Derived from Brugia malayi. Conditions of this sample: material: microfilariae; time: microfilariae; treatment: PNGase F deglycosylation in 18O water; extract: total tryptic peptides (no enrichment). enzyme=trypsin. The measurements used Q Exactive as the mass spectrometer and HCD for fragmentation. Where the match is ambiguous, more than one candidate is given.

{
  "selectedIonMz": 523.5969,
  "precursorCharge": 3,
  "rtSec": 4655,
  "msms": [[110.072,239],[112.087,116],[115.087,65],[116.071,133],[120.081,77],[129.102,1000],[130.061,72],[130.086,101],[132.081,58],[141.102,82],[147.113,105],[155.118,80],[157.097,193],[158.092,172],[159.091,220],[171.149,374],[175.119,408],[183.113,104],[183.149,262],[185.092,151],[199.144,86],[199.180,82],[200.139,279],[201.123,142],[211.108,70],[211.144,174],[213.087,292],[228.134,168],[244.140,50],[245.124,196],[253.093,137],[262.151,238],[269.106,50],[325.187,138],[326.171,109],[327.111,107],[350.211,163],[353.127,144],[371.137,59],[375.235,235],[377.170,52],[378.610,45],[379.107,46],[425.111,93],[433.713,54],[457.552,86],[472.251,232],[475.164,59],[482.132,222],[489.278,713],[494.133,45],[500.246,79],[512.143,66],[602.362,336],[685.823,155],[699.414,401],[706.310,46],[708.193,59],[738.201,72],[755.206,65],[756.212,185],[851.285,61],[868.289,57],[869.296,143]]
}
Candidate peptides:
1. VVPDLVDHMETWK (confidence 0.60)
2. another sequence or form (confidence 0.40)
Measured neutral mass: 1567.769 Da
Matched peaks: [(110.07, "Imm-H"), (129.10, "y1-H2O"), (130.09, "y1-NH3"), (147.11, "y1"), (159.09, "Imm-W"), (171.15, "a2"), (199.14, "b2"), (457.55, "y11(3+)"), (685.82, "y11(2+)")]